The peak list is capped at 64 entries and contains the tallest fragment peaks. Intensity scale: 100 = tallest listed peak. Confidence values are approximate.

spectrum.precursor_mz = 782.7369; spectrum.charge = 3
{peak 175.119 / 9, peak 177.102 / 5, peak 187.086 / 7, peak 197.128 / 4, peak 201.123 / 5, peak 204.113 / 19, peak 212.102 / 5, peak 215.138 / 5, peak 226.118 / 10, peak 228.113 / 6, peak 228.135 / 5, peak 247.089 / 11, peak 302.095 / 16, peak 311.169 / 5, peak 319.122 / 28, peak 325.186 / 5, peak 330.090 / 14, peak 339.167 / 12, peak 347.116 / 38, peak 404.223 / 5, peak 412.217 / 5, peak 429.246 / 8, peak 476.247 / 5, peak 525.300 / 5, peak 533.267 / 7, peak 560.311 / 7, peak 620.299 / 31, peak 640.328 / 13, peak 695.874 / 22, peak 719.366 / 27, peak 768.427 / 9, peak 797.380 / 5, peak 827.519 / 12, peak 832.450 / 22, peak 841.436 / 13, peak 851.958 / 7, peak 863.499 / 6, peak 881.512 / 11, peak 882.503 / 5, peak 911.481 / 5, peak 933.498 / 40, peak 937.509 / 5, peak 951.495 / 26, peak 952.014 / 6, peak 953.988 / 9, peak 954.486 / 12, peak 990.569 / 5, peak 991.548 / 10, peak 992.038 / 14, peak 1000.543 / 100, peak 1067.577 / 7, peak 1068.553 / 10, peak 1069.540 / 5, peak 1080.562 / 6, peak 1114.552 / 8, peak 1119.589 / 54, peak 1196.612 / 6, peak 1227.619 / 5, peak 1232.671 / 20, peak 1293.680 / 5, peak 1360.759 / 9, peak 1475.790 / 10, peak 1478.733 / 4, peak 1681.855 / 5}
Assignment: WC[+57.0215]PSLNLDKLWTLVSEQTR
Estimated probability: 99%
PTMs: carbamidomethylation on C2
Theoretical neutral mass: 2345.1838 Da
Error: +2.2 ppm
Intensity explained: 60%
Cleavages seen: 15 of 18
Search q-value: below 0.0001
Protein: Large ribosomal subunit protein uL15 (100122886, A0A7M7GCN3)
Order not fixed by the main ion series: S4-L5, N6-L7, Q17-T18
Peaks accounted for: 1000.543 (y17++), 1119.589 (y9), 933.498 (y8), 347.116 (b2), 620.299 (y5), 319.122 (a2), 719.366 (y6), 832.450 (y7), 1232.671 (y10), 992.038 (y17-NH3++), 640.328 (internal PSLNLD), 1475.790 (y12), 991.548 (y17-H2O++), 1360.759 (y11), 175.119 (y1), 533.267 (y4), 851.958 (y14++), 952.014 (y16++), 1080.562 (y18++), 525.300 (internal PSLNL), 404.223 (y3), 412.217 (internal PSLN), 1227.619 (b10), 228.135 (internal LN), 215.138 (internal TL), 201.123 (internal SL), 197.128 (internal TL-H2O)

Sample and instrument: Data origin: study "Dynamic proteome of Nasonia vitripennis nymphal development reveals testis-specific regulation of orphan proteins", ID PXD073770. The sample derives from Nasonia vitripennis. Cleavage enzyme: trypsin. Data were collected on Q Exactive HF.